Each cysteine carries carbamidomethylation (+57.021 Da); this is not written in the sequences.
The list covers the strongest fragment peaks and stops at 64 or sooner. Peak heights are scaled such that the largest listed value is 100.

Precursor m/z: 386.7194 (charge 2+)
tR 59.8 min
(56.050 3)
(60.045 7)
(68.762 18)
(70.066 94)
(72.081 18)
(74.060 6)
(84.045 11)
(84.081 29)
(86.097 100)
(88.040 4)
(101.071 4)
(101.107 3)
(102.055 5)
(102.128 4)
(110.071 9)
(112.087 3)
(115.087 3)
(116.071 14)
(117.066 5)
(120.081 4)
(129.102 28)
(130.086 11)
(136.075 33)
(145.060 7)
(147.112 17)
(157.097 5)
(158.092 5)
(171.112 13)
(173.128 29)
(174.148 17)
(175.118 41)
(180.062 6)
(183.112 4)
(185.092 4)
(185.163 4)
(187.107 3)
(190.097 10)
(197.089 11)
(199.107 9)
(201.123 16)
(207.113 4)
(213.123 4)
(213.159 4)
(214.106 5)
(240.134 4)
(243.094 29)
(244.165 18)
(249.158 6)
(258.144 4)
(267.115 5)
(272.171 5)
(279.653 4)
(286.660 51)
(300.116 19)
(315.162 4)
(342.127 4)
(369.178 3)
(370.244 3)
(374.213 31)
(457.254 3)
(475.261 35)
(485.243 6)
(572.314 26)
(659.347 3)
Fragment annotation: {"y1": 175.118, "y4": 374.213, "y5": 475.261, "y6": 572.314, "y6 2+": 286.660, "y7": 659.347, "b2": 201.123, "y1-NH3": 158.092, "y5-H2O": 457.254, "b2-H2O": 183.112, "a2": 173.128, "internal SP-CO": 157.097, "internal PT-CO": 171.112, "internal SP": 185.092, "internal PT": 199.107, "imm. S": 60.045, "imm. P": 70.066, "imm. T": 74.060, "imm. L/I": 86.097, "imm. R-NH3": 112.087}
Leading candidate: ISPTGAAR (0.99)
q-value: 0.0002 | From protein: Si:dkeyp-113d7.4 protein (krt1-19e, Q1JQ08) | Neutral mass: 771.424 Da

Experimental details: The sample was taken from Danio rerio. Experimental condition: material: whole brain homogenate. Enzymatic digestion was performed using trypsin. The measurements were made on Q Exactive.